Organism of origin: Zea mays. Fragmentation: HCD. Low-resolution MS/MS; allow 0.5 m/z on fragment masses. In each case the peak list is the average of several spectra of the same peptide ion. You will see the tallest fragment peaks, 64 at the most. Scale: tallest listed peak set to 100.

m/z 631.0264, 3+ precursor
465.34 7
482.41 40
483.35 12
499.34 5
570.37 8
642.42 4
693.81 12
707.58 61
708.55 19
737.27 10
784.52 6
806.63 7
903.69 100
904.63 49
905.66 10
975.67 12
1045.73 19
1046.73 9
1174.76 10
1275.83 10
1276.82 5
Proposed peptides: {"SVTLSQTEAAPVPKPPLR": "very likely, 90%"}
Chemical formula: C84H143N23O26; Monoisotopic mass: 1890.0575 Da; Intensity explained: 89%
Fragment annotation:
465.34 7 y4-NH3
482.41 40 y4
483.35 12 y4+i
499.34 5 none
570.37 8 none
642.42 4 none
693.81 12 y13-H2O²⁺ or y13-NH3²⁺
707.58 61 y6
708.55 19 y6+i
737.27 10 y14-H2O²⁺
784.52 6 none
806.63 7 y7
903.69 100 y8
904.63 49 y8+i
905.66 10 none
975.67 12 none
1045.73 19 y10
1046.73 9 y10+i
1174.76 10 y11
1275.83 10 y12
1276.82 5 y12+i